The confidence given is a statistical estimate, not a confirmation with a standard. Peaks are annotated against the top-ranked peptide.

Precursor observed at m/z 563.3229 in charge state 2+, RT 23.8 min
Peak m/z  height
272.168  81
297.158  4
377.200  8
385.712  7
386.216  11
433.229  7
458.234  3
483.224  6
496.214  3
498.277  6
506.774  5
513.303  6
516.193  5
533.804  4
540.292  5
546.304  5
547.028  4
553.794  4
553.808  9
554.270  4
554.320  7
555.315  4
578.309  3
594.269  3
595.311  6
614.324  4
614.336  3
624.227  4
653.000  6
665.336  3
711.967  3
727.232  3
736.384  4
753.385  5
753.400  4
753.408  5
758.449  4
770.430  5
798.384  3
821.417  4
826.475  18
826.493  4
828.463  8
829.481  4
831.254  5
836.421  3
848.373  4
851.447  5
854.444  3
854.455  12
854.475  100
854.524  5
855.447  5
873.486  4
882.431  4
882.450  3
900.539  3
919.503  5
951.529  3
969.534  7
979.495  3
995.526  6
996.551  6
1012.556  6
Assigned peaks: y2 272.17, y7-NH3(2+) 377.20, y7(2+) 385.71, y4 458.23, y9-NH3(2+) 498.28, y9(2+) 506.77, parent-H2O(2+) 554.32, y5 614.34, y7-NH3 753.40, y7 770.43, a8 826.48, b8 854.48, y8-NH3 882.45, b9 951.53, y9-NH3 995.53, y9 1012.56
Best match: ILEGVRGEPR 0.98
Modifications: none | Molecular formula: C48H84N16O15 | Theoretical neutral mass: 1124.6302 Da | Share of listed intensity explained: 53% | Bond coverage: 6 of 9 | Protein: Acetate--CoA ligase [ADP-forming] I (NEF87_001703, A0ABY6HPG9) | Protein's organism: Candidatus Lokiarchaeum | Stretches of unproven order: L2-E3, G4-V5, G7-E8

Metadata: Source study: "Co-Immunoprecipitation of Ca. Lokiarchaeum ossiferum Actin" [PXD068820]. The sample was prepared from Candidatus Lokiarchaeum ossiferum. The sample: material: formaldehyde-crosslinked cell lysate; treatment: anti-Lokiactin antibody pull-down; extract: immunoprecipitation, on-bead digest. Digestion of the proteins employed trypsin. The measurements were made on timsTOF HT.